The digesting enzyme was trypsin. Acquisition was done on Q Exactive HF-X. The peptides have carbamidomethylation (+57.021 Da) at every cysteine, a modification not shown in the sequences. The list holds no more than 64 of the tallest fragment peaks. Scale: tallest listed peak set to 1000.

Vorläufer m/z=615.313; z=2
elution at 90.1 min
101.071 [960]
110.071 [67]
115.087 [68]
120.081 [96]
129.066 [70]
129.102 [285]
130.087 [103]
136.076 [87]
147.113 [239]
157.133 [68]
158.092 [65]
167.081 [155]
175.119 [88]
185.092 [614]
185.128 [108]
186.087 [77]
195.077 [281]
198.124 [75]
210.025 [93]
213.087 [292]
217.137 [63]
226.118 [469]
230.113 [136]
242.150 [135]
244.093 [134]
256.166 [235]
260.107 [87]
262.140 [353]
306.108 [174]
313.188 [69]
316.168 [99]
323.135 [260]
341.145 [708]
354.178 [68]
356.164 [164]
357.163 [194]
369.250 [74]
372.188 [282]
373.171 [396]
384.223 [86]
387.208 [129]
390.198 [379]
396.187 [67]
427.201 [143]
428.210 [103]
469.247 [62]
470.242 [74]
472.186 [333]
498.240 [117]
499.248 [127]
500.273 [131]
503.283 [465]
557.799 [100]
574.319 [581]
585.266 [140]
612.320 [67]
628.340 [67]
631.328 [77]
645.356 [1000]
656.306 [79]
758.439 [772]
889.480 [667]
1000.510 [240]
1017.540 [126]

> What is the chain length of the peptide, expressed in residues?
Number of residues: 11.

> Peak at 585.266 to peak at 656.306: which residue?
The interval measures 71.040 and matches alanine (A), residue mass 71.037.

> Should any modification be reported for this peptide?
Modifications to report: none.

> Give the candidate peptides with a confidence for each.
DPQMLAALQDK
Chance of being right: 0.99

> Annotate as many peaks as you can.
Imm-Q (101.071), y(1)-H2O (129.102), y(1)-NH3 (130.087), y(1) (147.113), int LA-CO (157.133), a(2) (185.092), int LA (185.128), b(2)-H2O (195.077), int PQ-CO (198.124), b(2) (213.087), int PQ (226.118), int LQ (242.150), int QD (244.093), int LAA (256.166), int QM (260.107), y(2) (262.140), int ALQ (313.188), int MLA (316.168), b(3)-H2O (323.135), b(3) (341.145), int LAAL (369.250), y(3)-H2O (372.188), y(3)-NH3 (373.171), int AALQ (384.223), int MLAA (387.208), y(3) (390.198), int ALQD (428.210), int PQML (470.242), b(4) (472.186), y(9)-H2O++ (500.273), y(4) (503.283), y(10)++ (557.799), y(5) (574.319), b(5) (585.266), int PQMLAA (612.320), y(6) (645.356), b(6) (656.306), y(7) (758.439), y(8) (889.480), y(9)-NH3 (1000.510), y(9) (1017.540)

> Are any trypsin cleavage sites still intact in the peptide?
None were missed.

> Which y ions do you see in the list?
y1, y2, y3, y4, y5, y6, y7, y8, y9 and y10.